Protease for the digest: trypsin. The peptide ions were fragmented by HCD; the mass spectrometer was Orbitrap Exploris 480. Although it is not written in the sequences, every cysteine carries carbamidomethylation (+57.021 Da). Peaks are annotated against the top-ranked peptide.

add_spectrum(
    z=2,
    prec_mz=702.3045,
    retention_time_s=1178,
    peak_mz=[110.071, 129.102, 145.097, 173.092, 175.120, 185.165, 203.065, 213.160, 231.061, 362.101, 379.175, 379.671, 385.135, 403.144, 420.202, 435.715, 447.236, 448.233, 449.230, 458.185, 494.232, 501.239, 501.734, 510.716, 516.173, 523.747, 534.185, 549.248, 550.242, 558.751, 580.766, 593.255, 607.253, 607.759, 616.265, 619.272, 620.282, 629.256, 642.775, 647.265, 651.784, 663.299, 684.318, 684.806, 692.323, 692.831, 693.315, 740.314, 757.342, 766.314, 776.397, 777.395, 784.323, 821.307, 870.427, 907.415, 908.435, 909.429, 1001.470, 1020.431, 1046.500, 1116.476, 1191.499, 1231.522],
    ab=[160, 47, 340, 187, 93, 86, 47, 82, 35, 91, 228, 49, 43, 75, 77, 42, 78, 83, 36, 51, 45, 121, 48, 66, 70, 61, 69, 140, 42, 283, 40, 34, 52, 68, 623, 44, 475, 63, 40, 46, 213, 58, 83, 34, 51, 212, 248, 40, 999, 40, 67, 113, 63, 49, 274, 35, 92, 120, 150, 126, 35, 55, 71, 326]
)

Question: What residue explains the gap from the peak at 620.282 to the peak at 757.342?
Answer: A residue mass of 137.059, that of histidine (H), matches the observed gap of 137.060.

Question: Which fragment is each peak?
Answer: 757.342 -> y6 | 616.265 -> y10(2+) | 620.282 -> y5 | 145.097 -> a2 | 1231.522 -> y10 | 558.751 -> y9(2+) | 870.427 -> y7 | 379.175 -> y6(2+) | 651.784 -> y11(2+) | 173.092 -> b2 | 110.071 -> imm H | 1001.470 -> y8 | 549.248 -> y4 | 501.239 -> y8(2+) | 175.120 -> y1 | 362.101 -> int. N(deam)DM | 420.202 -> y3 | 403.144 -> b4 | 516.173 -> b5-H2O | 534.185 -> b5 | 607.759 -> y10-NH3(2+) | 629.256 -> b6-H2O | 784.323 -> b7 | 1116.476 -> y9 | 607.253 -> y10-H2O(2+) | 203.065 -> int. N(deam)D-CO | 647.265 -> b6 | 619.272 -> a6 | 385.135 -> b4-H2O | 550.242 -> y9-NH3(2+) | 435.715 -> y7(2+) | 740.314 -> y6-NH3 | 766.314 -> b7-H2O | 642.775 -> y11-H2O(2+) | 231.061 -> int. N(deam)D

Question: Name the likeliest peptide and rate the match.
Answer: TAN(deam)DMIHAENMR - 99%

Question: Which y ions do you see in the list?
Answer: y1, y3, y4, y5, y6, y7, y8, y9, y10 and y11.

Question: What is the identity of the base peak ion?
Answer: What appears at m/z 757.342 is y6, namely the last 6 residues (HAENMR), charge 1+.

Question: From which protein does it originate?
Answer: Moesin (Msn, P26041), residues 539 to 550.